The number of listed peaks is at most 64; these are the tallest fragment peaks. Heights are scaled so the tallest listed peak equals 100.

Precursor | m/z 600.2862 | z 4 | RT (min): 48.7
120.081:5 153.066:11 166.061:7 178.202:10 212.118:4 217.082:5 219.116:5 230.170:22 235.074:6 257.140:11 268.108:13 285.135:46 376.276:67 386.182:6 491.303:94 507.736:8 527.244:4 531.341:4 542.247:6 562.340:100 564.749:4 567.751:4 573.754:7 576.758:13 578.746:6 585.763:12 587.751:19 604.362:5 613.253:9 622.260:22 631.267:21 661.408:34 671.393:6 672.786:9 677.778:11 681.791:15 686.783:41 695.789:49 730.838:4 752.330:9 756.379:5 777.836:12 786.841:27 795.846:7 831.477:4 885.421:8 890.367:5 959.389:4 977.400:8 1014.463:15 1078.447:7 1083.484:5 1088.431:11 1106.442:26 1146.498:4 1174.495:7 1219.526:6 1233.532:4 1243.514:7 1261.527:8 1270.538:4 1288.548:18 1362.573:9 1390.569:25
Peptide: FHTVRDEEC(cam)SELSM(ox)VADK(tmt)
Confidence: firm, 99%
Could also be: none in contention
Modified residues: carbamidomethylation on C9, oxidation on M14 and a TMT 6/10/11-plex tag on K18
Molecular formula: C97[13C]4H161N26[15N]O36S2
Matched intensity: 72%
Backbone bonds with an ion: 14 of 17
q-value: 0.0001
Neutral mass: 2397.116 Da
Residues the ladder does not order: F1-H2, V4-D6
Peak assignments: 120.081 (immonium F); 217.082 (int SE); 230.170 (cleaved tag); 235.074 (int SM(ox)); 257.140 (a2); 285.135 (b2); 376.276 (y1); 386.182 (b3); 491.303 (y2); 507.736 (b8++); 562.340 (y3); 578.746 (b9-H2O++); 587.751 (b9++); 622.260 (b10-H2O++); 631.267 (b10++); 661.408 (y4); 686.783 (b11-H2O++); 695.789 (b11++); 752.330 (b12++); 756.379 (b6); 786.841 (b13-H2O++); 795.846 (b13++); 831.477 (y6-CH4SO); 885.421 (b7); 1014.463 (b8); 1146.498 (a9); 1174.495 (b9); 1233.532 (a10); 1243.514 (b10-H2O); 1261.527 (b10); 1362.573 (a11); 1390.569 (b11)

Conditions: Derived from Mus musculus. The sample: run type: fraction series; material: liver; genotype: Hlcs floxed; time: 24 h fasted; tmt mix: eGFP-injected control and iCre-injected Hlcs liver knockout; fraction: 11. The digest was prepared with trypsin. Acquisition: HCD on Orbitrap Fusion Lumos.